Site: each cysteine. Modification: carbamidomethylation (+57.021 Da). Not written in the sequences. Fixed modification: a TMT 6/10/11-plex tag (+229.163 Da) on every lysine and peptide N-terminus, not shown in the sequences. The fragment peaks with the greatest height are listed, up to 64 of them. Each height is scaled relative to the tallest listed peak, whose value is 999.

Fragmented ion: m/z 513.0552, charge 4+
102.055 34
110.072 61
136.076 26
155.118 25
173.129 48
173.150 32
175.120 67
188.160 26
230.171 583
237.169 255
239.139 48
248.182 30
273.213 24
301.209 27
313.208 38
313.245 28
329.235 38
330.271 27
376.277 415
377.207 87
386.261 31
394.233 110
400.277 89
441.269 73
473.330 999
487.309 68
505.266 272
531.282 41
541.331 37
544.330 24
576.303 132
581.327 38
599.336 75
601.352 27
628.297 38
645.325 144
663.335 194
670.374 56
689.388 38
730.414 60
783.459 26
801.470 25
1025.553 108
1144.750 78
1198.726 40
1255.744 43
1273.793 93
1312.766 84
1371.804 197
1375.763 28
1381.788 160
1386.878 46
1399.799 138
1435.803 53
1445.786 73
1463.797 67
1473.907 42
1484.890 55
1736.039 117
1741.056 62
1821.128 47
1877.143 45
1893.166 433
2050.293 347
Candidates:
1. M(+15.99)QASIEKGGSLPK [99%]
Formula: C81[13C]12H160N19[15N]3O26S; Monoisotopic mass: 2048.1908 Da; Share of listed intensity explained: 60%; Bond coverage: 9 of 12; Taxon: Homo sapiens; Precursor neutral mass: 2048.192 Da; Stretches of unproven order: K7-S10
Explained peaks:
102.055 34 E immonium
110.072 61 ?
136.076 26 ?
155.118 25 ?
173.129 48 ?
173.150 32 ?
175.120 67 ?
188.160 26 ?
230.171 583 whole tag
237.169 255 y2^2
239.139 48 ?
248.182 30 ?
273.213 24 ?
301.209 27 ?
313.208 38 ?
313.245 28 ?
329.235 38 ?
330.271 27 ?
376.277 415 y1
377.207 87 b1
386.261 31 ?
394.233 110 ?
400.277 89 ?
441.269 73 b2-CH4SO
473.330 999 y2
487.309 68 EK internal
505.266 272 b2
531.282 41 ?
541.331 37 ?
544.330 24 EKG internal
576.303 132 b3
581.327 38 ?
599.336 75 b4-CH4SO
601.352 27 EKGG internal
628.297 38 ?
645.325 144 b4-H2O
663.335 194 b4
670.374 56 ?
689.388 38 ?
730.414 60 ?
783.459 26 ?
801.470 25 ?
1025.553 108 ?
1144.750 78 y7
1198.726 40 b7-CH4SO
1255.744 43 b8-CH4SO
1273.793 93 y8
1312.766 84 b9-CH4SO
1371.804 197 ?
1375.763 28 ?
1381.788 160 ?
1386.878 46 y9
1399.799 138 b10-CH4SO
1435.803 53 a10
1445.786 73 b10-H2O
1463.797 67 b10
1473.907 42 y10
1484.890 55 ?
1736.039 117 ?
1741.056 62 ?
1821.128 47 ?
1877.143 45 ?
1893.166 433 ?
2050.293 347 ?

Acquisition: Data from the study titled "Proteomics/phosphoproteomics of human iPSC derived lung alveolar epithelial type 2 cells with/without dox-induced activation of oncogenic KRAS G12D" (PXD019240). The biological material was derived from Homo sapiens. Conditions of this sample: strain: iPSC line with NKX2-1 GFP and SFTPC tdTomato reporters; material: iPSC-derived alveolar epithelial type 2 cells; genotype: doxycycline-inducible KRAS G12D in AAVS1; extract: whole proteome; tmt mix: doxycycline vs vehicle. The enzyme used for digestion was trypsin. Data acquired on Q Exactive HF-X. Multiply charged fragments may be listed at their singly charged m/z, since the data were charge-deconvoluted.